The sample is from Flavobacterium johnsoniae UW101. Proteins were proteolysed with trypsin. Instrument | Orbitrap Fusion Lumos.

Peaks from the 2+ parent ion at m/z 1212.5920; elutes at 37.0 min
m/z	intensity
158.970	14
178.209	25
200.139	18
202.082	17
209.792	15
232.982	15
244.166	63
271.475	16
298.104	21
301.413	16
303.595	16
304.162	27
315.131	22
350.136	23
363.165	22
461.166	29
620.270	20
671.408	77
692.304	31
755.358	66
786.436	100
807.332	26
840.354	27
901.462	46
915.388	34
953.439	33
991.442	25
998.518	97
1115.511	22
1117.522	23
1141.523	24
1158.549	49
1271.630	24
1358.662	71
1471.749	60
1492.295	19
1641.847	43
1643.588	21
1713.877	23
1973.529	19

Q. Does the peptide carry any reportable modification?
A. Yes. What should be reported: carbamidomethylation on C13 and deamidation on N15.

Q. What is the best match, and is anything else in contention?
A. YAQGEYAGIISIC[+57.0215]PN[+0.9840]DGKELPK
Match confidence: 0.98

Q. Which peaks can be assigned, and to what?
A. {"y2": 244.166, "internal-QGE": 315.131, "internal-GEY": 350.136, "b3": 363.165, "y6": 671.408, "y7": 786.436, "b8": 840.354, "y8": 901.462, "b9": 953.439, "y9": 998.518, "y10-NH3": 1141.523, "y10": 1158.549, "y11": 1271.630, "y12": 1358.662, "y13": 1471.749, "y15": 1641.847}

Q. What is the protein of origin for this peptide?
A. SprB (sprB, A1E5U5), residues 79 to 100.